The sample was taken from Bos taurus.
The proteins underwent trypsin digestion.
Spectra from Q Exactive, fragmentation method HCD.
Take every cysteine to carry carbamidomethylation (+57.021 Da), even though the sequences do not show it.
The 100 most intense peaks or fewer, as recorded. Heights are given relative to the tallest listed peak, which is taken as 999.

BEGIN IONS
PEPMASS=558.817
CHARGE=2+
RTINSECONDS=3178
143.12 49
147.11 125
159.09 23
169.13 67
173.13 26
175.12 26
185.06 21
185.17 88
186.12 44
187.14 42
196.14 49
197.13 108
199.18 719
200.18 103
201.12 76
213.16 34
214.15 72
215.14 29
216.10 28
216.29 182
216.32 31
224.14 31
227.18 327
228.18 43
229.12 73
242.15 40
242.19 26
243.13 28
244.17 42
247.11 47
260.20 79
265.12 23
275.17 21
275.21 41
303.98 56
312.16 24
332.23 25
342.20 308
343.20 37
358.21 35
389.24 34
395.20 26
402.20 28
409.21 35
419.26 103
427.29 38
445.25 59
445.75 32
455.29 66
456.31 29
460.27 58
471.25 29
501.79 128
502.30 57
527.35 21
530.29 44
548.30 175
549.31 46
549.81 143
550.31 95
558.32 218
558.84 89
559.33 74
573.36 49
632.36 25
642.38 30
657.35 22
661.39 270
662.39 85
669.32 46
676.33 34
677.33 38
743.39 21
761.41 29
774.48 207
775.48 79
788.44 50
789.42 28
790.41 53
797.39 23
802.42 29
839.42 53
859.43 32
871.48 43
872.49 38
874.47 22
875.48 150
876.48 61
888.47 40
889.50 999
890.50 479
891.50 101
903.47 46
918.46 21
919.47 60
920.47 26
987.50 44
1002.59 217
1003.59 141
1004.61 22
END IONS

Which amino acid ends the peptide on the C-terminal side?
That is lysine (K).

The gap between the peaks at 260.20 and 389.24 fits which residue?
A gap of 129.04 fits glutamate (E), residue mass 129.04.

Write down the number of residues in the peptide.
The peptide has 10 residues.

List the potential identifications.
QLSSQLAELK
Confidence: confident

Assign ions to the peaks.
342.20: y6-18^2, 875.48: y8, 549.81: precursor-18^2, 147.11: y1, 550.31: precursor-18^2 iso1, 260.20: y2, 214.15: a2, 876.48: y8 iso1, 460.27: y4, 839.42: b8-18, 788.44: y7, 573.36: y5, 242.15: b2, 389.24: y3, 224.14: b2-18, 312.16: b3-17, 657.35: b6

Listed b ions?
b2 and b6.